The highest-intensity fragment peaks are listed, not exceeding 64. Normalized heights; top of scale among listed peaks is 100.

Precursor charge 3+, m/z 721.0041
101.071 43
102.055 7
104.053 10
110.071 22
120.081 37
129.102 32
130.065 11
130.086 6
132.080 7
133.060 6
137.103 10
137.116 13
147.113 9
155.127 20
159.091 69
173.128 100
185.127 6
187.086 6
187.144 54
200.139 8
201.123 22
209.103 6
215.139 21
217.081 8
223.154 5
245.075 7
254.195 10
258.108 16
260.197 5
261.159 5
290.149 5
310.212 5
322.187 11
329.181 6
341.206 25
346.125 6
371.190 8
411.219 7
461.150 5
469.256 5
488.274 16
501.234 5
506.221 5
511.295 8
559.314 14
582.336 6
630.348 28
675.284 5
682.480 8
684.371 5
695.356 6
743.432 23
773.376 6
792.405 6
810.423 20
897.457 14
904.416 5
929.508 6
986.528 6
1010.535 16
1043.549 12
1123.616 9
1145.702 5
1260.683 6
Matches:
#1 TLTDEDEADQGGWLAAFWK[+8.0142] (confident)
Elemental formula: C91[13C]6H137N21[15N]2O33
Error: +0.6 ppm
Matched intensity: 46%
Species: Homo sapiens
Order not fixed by the main ion series: T1-L2, T3-D6, E7-Q10
Labelled peaks: 159.09 is W immonium, 187.14 is a2, 101.07 is Q immonium, 120.08 is F immonium, 630.35 is y5, 341.21 is y2, 743.43 is y6, 215.14 is b2, 155.13 is y1, 488.27 is y3, 559.31 is y4, 137.12 is y1-H2O, 1043.55 is y9, 102.06 is E immonium, 986.53 is y8, 346.13 is int. TDE, 929.51 is y7, 675.28 is b6, 290.15 is int. AAF, 461.15 is int. TDED

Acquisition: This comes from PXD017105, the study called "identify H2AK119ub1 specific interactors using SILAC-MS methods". Sample from Homo sapiens. The sample: strain: HEK293T; material: nuclear extract pull-down; extract: mononucleosome pull-down, in-gel digest; bait: H2AK119ub1 mononucleosome and unmodified H2A mononucleosome mixed. The protease here was trypsin. Acquisition: HCD on Q Exactive.